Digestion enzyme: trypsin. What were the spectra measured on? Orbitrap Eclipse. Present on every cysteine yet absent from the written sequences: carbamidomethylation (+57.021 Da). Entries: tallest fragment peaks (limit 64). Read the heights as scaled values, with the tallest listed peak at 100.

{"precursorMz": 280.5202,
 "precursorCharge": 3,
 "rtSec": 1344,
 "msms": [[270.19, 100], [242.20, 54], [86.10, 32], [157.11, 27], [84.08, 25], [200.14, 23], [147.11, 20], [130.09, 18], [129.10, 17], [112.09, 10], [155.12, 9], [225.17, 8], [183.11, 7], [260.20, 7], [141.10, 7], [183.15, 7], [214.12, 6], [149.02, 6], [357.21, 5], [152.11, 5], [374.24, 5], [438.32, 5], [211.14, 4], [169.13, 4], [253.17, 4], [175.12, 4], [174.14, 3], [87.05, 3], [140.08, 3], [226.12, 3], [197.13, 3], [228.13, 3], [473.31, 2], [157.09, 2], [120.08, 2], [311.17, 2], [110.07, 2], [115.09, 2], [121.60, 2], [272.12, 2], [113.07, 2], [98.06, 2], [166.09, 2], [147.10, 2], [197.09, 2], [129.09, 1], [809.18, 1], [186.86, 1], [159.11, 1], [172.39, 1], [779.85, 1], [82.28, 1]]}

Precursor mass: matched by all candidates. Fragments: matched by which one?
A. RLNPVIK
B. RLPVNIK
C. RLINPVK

(B)
How many b and y ions does each candidate match? 3 for A, 5 for B and 2 for C.

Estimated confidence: 99%
Fragment matches: 270.19 is b2, 242.20 is a2, 86.10 is imm. L/I, 84.08 is imm. K-NH3, 200.14 is int. NI-CO, 147.11 is y1, 130.09 is y1-NH3, 129.10 is y1-H2O, 112.09 is imm. R-NH3, 260.20 is y2, 183.15 is int. LP-CO, 214.12 is int. VN, 357.21 is y3-NH3, 374.24 is y3, 211.14 is int. LP, 169.13 is int. PV-CO, 253.17 is b2-NH3, 175.12 is b3-H2O++, 87.05 is imm. N, 197.13 is int. PV, 228.13 is int. NI, 473.31 is y4, 311.17 is int. PVN